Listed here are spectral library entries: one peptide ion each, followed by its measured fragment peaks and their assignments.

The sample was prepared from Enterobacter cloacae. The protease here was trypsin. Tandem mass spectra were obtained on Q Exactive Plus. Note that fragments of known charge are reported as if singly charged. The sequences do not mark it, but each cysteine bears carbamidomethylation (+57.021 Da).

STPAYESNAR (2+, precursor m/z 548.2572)
84.045 5 imm. E-H2O
84.077 3
84.082 30
86.097 44
101.071 7
102.056 5 imm. E
108.638 3
110.072 12
112.087 3 imm. R-NH3
116.071 10
120.081 8
127.087 9
127.938 3
129.066 6
129.103 100
136.076 10 imm. Y
141.103 25
143.082 8
147.113 6
161.092 15 a2
169.098 26
175.120 22 y1
186.088 3
189.087 10 b2
197.640 3
206.233 3
212.103 12
213.162 3
215.140 5
230.114 4
240.098 20
242.152 3
244.167 13
246.157 18 y2
258.157 5
261.156 8
353.183 12
386.213 3
412.182 7
420.234 4
430.177 3
433.220 6
447.229 17 y4
467.788 3
483.233 9
504.276 14
514.292 6
522.268 6
530.259 8
531.307 4
538.219 4
570.332 4
576.275 16 y5
579.288 9
614.276 11
724.361 4
739.338 68 y6
764.358 4
810.377 37 y7
855.457 6
907.433 86 y8
908.422 5
966.449 10
1076.535 7
Reliability: 0.99

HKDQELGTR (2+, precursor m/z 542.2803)
75.906 2
80.843 2
82.718 2
84.082 11 imm. K-NH3
91.216 2
102.056 2 imm. E
108.600 2
110.072 62 imm. H
124.829 2
129.102 27
136.076 3
138.066 2
147.113 4
158.093 2 y1-NH3
160.810 2
175.119 8 y1
191.175 2
193.098 7
204.135 6
248.150 4 b2-H2O
262.522 2
266.162 7 b2
339.301 2
373.061 9
381.187 2 b3
387.273 6
402.942 2
412.195 2
444.194 3
473.680 4
478.242 9
480.693 4
483.216 7
485.177 10
502.181 6
502.671 5
510.706 5
511.177 5
520.193 10
522.200 8
526.347 8
532.724 5
533.713 4
703.371 8 y6
818.399 54 y7
914.614 2
946.500 32 y8
947.487 6
986.323 12
1049.948 2
1083.562 100 p
Reliability: 0.99

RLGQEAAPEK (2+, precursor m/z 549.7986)
84.045 3 imm. E-H2O
84.082 11 imm. K-NH3
86.097 6 imm. L/I
87.056 2
101.072 3 imm. Q
102.056 2 imm. E
110.072 9
112.088 3 imm. R-NH3
113.072 1
115.051 1
120.082 3
127.088 1
129.066 2
129.103 22 y1-H2O
130.087 16 y1-NH3
136.076 17
145.062 2
147.077 2
147.113 35 y1
157.109 2
158.093 3
159.077 5
169.098 1 int(AP)
175.120 15
185.092 1
193.109 2
199.109 7 int(PE-CO)
204.078 2
209.093 1 int(PE-H2O)
212.104 2
214.084 1
215.115 2
221.104 6
221.129 3
227.103 17 int(PE)
230.115 2
240.137 2 int(AAP)
244.167 3
245.114 2
249.161 1
258.146 4 y5++
265.119 5
276.156 5 y2
285.104 4
291.146 3
292.661 2 b5++
293.114 4
319.140 1
328.180 4 b6++
337.187 6
355.197 6 y3-H2O
373.209 60 y3
376.159 2
399.211 1
436.185 1
444.248 3 y4
452.226 4
458.312 2
467.744 1 b9-H2O++
471.683 1
508.184 4
517.189 4
531.294 6
532.277 6
533.244 6
539.259 4
540.264 4
540.797 4 p-H2O++
584.319 12 b5
626.283 3
627.371 1
638.329 2 b6-NH3
655.355 18 b6
698.396 41 a7
709.363 4 b7-NH3
726.391 100 b7
816.411 10
829.417 1 y8
869.368 2
889.332 2
924.346 3
924.488 8 y9-H2O
935.469 1 b9-NH3
940.443 2
952.488 27 b9
954.481 1
970.495 2
1081.574 14
Reliability: 0.99